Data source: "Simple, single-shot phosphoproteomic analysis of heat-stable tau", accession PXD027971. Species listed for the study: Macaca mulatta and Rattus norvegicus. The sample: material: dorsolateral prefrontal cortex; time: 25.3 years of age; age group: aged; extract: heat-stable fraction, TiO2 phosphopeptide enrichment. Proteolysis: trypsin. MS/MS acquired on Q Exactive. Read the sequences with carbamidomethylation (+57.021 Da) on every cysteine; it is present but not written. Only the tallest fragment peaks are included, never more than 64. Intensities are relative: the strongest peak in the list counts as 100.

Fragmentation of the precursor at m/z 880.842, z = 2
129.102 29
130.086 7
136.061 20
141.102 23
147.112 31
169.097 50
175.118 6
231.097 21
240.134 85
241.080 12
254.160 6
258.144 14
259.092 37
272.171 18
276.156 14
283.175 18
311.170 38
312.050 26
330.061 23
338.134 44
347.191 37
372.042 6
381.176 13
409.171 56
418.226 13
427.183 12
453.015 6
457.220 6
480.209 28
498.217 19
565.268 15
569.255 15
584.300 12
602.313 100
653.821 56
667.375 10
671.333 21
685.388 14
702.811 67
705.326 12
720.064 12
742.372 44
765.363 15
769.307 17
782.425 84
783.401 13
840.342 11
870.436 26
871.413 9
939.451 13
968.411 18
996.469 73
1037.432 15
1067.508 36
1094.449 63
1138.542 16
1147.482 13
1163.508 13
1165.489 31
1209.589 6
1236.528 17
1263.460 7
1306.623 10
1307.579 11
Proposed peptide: EEPAAAGS(+79.97)GAAS(+79.97)PSAAEK
Match probability: 0.98
Theoretical neutral mass: 1759.6703 Da
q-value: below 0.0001
Interpreted peaks: 602.313 y6+, 240.134 int(PAA), 702.811 y16-H3PO4++, 1094.449 y12-H3PO4+, 409.171 b4-H2O+, 169.097 int(PA), 742.372 y8-H3PO4+, 338.134 b3-H2O+, 311.170 int(PAAA), 347.191 y3+, 259.092 b2+, 147.112 y1+, 1165.489 y13-H3PO4+, 129.102 y1-H2O+, 480.209 b5-H2O+, 870.436 y10-H3PO4+, 141.102 int(PA-CO), 671.333 y7-H3PO4+, 231.097 a2+, 498.217 b5+, 968.411 y10+, 1236.528 y14-H3PO4+, 769.307 y7+, 1037.432 y11-H3PO4+, 569.255 b6+, 258.144 y2-H2O+, 276.156 y2+, 418.226 y4+, 427.183 b4+, 241.080 b2-H2O+, 584.300 y6-H2O+, 1307.579 y15-H3PO4+, 840.342 y8+, 1263.460 y13+, 130.086 y1-NH3+